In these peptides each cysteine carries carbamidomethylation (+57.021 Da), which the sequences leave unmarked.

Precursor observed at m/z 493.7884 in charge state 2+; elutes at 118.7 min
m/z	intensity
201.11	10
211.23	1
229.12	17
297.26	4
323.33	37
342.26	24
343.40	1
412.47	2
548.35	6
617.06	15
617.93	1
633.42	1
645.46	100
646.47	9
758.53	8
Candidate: DLLPPYLR (confidence 0.90)
Modified residues: none | Elemental formula: C47H75N11O12 | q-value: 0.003 | Protein match: Chaperone protein HtpG (htpG, P61184) | Residues: 306-313 | Order taken from the database: D1-L2, P5-R8
Ion assignments:
548.35: y4
645.46: y5
323.33: y5^2
758.53: y6
229.12: b2
342.26: b3
211.23: b2-H2O
201.11: a2
646.47: y5 13C

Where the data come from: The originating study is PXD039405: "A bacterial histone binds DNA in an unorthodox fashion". Conditions of this sample: organism: Bdellovibrio bacteriovorus; material: cells; extract: sucrose gradient top fraction (soluble cytosolic proteins); method: LTQ Orbitrap Velos, CID, 120 min stepped gradient. The proteins were cleaved with trypsin. The fragments were produced by CID. Fragment tolerance: 0.5 m/z.